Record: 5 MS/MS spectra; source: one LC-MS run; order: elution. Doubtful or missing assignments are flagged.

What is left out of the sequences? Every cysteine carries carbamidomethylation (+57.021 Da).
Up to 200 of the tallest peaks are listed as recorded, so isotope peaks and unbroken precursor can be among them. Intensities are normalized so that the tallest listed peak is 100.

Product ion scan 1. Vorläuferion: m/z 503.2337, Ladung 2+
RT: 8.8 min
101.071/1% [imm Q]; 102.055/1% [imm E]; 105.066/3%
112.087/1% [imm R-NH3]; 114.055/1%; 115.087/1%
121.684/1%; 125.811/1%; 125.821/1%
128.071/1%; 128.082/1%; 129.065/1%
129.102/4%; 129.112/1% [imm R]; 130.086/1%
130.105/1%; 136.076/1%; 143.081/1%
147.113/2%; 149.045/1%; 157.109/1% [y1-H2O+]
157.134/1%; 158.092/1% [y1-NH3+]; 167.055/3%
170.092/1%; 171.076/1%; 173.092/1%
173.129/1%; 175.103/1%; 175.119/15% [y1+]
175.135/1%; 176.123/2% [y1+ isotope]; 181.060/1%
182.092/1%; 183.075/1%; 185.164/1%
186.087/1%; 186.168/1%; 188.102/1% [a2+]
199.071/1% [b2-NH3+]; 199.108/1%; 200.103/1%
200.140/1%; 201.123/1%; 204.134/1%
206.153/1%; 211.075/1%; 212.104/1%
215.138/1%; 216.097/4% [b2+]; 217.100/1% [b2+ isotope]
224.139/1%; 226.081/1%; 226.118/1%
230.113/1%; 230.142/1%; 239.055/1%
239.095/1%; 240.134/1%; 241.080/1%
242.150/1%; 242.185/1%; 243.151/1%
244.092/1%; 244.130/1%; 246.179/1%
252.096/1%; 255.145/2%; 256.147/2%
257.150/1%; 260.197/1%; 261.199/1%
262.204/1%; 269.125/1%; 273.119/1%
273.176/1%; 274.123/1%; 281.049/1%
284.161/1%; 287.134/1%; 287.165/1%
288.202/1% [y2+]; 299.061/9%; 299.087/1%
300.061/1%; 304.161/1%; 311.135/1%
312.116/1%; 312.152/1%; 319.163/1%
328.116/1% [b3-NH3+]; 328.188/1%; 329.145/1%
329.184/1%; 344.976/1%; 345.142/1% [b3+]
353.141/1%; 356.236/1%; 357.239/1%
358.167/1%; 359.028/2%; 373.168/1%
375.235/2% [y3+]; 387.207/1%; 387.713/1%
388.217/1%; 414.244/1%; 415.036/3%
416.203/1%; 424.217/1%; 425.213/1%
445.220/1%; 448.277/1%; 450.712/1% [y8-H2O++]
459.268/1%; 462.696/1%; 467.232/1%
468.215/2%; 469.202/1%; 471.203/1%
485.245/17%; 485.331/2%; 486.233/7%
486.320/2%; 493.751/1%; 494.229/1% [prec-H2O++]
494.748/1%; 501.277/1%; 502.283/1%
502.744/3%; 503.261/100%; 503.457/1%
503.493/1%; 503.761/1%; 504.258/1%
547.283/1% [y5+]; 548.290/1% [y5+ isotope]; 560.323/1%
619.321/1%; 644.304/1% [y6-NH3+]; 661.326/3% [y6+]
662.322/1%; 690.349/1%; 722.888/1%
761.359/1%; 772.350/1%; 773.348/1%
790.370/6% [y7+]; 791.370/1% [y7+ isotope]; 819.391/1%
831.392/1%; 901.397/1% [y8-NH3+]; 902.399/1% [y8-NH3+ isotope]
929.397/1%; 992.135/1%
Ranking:
1. SQENGDSIR: strong
Calculated monoisotopic mass: 1004.4523 Da

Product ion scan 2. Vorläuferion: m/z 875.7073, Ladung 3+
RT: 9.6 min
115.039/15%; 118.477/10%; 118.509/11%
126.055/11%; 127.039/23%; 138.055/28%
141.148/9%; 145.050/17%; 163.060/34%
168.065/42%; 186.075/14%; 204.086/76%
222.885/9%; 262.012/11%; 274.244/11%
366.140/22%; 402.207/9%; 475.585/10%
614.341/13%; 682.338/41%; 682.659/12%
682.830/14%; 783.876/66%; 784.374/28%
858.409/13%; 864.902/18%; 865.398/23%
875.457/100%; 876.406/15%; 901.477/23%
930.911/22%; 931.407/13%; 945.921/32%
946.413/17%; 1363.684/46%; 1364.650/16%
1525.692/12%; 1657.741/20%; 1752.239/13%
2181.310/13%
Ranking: unassigned

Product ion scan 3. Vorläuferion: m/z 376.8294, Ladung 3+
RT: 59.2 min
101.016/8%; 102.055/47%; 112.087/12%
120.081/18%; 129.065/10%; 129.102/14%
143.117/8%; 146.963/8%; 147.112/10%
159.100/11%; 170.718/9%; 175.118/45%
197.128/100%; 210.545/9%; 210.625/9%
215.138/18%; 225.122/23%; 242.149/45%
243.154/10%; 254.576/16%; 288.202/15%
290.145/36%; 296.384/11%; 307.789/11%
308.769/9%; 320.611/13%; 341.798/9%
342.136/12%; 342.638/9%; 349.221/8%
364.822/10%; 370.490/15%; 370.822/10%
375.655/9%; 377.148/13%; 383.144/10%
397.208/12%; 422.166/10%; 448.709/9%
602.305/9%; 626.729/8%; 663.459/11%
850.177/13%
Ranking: unidentified

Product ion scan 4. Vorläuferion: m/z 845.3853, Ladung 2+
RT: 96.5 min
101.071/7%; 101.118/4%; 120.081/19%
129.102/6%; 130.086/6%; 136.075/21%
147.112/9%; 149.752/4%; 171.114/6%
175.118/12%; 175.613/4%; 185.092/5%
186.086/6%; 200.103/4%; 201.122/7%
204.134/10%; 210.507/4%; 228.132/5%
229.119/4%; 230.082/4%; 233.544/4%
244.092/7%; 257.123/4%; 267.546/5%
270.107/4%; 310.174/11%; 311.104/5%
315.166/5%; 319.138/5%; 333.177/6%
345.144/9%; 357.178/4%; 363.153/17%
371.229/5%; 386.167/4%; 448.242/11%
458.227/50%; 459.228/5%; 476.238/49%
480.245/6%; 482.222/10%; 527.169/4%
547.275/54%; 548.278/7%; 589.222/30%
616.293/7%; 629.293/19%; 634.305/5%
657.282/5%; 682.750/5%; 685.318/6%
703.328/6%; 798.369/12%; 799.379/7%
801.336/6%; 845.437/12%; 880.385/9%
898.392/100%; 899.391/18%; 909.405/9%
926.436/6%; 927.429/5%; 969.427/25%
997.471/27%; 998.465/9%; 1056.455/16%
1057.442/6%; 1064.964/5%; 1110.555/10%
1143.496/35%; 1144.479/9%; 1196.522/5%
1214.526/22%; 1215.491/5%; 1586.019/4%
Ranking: unidentified

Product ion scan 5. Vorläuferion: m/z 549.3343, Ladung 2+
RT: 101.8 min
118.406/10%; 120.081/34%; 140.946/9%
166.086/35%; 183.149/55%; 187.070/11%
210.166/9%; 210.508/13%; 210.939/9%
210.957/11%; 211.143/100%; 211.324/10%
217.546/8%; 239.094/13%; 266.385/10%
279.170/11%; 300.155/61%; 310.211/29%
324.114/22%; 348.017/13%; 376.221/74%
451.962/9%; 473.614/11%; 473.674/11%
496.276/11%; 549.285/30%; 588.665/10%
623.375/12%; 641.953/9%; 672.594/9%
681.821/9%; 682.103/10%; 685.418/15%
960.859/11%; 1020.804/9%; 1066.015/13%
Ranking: unassigned

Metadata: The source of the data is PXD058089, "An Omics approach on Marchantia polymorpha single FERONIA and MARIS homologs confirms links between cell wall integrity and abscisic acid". Organism: Marchantia polymorpha. Thalli with rhizoids ground, urea/DTT extraction, chloroform-methanol precipitation, trypsin digest; pooled library SCX StageTip fractionation; EASY-nLC 1200 C18 nanoLC, Q Exactive Plus, data-dependent Top15 HCD. The protease here was trypsin. For these measurements the instrument was Q Exactive Plus and fragmentation was done by HCD.